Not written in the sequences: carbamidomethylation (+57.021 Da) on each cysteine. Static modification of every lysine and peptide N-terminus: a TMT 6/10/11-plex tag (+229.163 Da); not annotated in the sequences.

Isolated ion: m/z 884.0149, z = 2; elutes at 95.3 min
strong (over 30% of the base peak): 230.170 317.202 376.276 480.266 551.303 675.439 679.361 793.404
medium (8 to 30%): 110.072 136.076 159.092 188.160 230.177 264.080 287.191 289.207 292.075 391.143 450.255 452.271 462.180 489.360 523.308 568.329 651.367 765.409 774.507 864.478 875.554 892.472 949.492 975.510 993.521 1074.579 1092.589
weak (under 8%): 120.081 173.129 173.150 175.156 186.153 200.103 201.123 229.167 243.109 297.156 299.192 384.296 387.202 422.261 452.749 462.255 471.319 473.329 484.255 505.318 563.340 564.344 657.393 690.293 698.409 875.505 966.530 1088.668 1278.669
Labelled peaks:
| m/z | ion |
|---|---|
| 376.28 | y1 |
| 489.36 | y2 |
| 675.44 | y3 |
| 774.51 | y4 |
| 875.55 | y5 |
| 1088.67 | y7 |
| 317.20 | b1 |
| 480.27 | b2 |
| 551.30 | b3 |
| 679.36 | b4 |
| 793.40 | b5 |
| 892.47 | b6 |
| 993.52 | b7 |
| 1092.59 | b8 |
| 1278.67 | b9 |
| 462.26 | b2-H2O |
| 975.51 | b7-H2O |
| 1074.58 | b8-H2O |
| 289.21 | a1 |
| 452.27 | a2 |
| 523.31 | a3 |
| 651.37 | a4 |
| 765.41 | a5 |
| 864.48 | a6 |
| 875.51 | prec-NH3^2 |
| 173.13 | internal-VT-CO |
| 200.10 | internal-AQ |
| 201.12 | internal-VT |
| 243.11 | internal-QN |
| 387.20 | internal-TVW |
| 136.08 | immonium Y |
| 159.09 | immonium W |
| 230.17 | whole tag |
Peptide call: SYAQNVTVWIK
Confidence: confident, 99%
Modified residues: only the fixed ones
Theoretical neutral mass: 1766.0133 Da
Error: +1.1 ppm
Intensity explained: 76%
Backbone bonds with an ion: 10 of 10
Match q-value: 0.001
Measured neutral mass: 1766.015 Da

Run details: Species of origin: Homo sapiens. Conditions of this sample: run type: fraction series; material: cells; fraction: 7. Proteins were digested with trypsin. Instrument and fragmentation method: Q Exactive HF, HCD.